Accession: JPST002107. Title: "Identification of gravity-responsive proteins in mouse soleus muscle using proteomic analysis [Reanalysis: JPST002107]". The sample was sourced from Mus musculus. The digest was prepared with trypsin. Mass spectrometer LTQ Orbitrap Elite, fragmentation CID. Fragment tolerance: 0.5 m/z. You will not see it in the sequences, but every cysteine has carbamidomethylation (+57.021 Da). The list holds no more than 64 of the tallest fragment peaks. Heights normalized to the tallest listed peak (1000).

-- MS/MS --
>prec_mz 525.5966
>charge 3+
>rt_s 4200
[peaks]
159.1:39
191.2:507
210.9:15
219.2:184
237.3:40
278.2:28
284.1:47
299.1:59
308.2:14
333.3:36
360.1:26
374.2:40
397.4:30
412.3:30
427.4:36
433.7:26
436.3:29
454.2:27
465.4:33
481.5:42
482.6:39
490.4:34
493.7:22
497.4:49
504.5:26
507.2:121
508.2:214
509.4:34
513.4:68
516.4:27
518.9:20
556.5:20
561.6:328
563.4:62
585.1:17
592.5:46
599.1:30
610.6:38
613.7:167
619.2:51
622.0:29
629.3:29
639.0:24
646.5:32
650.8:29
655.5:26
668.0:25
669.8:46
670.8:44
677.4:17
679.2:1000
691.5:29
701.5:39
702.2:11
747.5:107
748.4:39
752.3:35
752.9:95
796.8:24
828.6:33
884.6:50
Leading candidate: AFMNVKHWPWMK (prob. 99%)
Mods: none | Precursor mass error: -0.4 ppm | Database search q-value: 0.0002 | Precursor neutral mass: 1573.768 Da | Order not fixed by the main ion series: A1-F2, N4-V5, P9-K12
Fragment assignments: 159.1 (immonium W); 191.2 (a2); 219.2 (b2); 507.2 (y7++); 508.2 (b8++); 561.6 (y4); 563.4 (b5); 613.7 (y9++); 679.2 (y10++); 691.5 (b6); 747.5 (y5); 748.4 (y5 isotope); 828.6 (b7); 884.6 (y6)